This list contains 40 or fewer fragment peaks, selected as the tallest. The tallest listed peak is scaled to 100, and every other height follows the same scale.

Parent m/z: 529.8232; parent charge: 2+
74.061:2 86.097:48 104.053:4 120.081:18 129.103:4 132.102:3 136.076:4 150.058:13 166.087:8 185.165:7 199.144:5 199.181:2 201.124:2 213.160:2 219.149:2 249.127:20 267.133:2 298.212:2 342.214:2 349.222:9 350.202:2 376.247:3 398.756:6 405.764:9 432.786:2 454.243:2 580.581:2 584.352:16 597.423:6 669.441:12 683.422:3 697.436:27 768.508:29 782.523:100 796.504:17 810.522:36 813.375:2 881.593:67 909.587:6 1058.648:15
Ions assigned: 150.058 = y1 +M | 249.127 = y2 +V | 584.352 = b5 | 697.436 = b6 +I | 349.222 = b6^2 | 810.522 = b7 +I | 405.764 = b7^2 | 909.587 = b8 +V | 669.441 = a6 | 782.523 = a7 | 881.593 = a8 | 1058.648 = prec | 86.097 = immonium L/I | 104.053 = immonium M
Shortlist:
1) ARLKDIIVM [very strong, 98%]
PTMs: none
Formula: C47H87N13O12S
Calculated mass: 1057.6318 Da
Precursor mass error: +0.1 ppm
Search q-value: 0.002
Source protein: Intermembrane lipid transfer protein VPS13C (VPS13C, Q709C8)
Location: 1642-1650
Organism: Homo sapiens
Measured neutral mass: 1057.632 Da

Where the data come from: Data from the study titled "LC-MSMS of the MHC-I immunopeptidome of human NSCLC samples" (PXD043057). Taxon: Homo sapiens. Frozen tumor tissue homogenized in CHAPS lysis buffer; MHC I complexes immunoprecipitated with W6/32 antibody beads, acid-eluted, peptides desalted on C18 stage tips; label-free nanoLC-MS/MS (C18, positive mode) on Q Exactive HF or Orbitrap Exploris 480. Sample preparation did not include digestion with a protease.